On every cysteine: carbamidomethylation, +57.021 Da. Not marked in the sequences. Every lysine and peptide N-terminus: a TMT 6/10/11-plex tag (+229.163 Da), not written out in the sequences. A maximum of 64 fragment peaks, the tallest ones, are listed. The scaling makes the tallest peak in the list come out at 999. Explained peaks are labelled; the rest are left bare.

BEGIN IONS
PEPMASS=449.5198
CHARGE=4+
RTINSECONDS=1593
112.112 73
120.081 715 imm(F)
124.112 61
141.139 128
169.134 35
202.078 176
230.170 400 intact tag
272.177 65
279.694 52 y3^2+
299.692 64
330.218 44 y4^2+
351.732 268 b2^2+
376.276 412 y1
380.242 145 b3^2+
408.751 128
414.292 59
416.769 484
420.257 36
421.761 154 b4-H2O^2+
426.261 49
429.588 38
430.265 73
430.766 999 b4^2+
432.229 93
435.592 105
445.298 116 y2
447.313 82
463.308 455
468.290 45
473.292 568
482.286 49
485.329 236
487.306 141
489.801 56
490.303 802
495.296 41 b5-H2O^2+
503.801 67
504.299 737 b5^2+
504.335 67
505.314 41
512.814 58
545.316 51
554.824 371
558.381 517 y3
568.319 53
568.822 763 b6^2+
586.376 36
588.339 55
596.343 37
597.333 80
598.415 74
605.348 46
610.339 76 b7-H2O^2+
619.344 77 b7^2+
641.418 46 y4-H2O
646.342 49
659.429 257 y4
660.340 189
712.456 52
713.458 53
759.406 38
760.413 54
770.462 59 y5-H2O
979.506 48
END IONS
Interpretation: KDGTFETLS[Dehydrated]K [20%] or KDGTFET[Dehydrated]LSK [15%]
Precursor neutral mass: 1794.050 Da

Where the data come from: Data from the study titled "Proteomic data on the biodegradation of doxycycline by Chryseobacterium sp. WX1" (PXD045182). The analysed material came from Chryseobacterium sp. P567. Conditions of this sample: strain: WX1; material: cells; time: 24 h; medium: doxycycline degradation medium. Protease for the digest: trypsin. Note that the data were acquired on Orbitrap Exploris 480 with HCD fragmentation.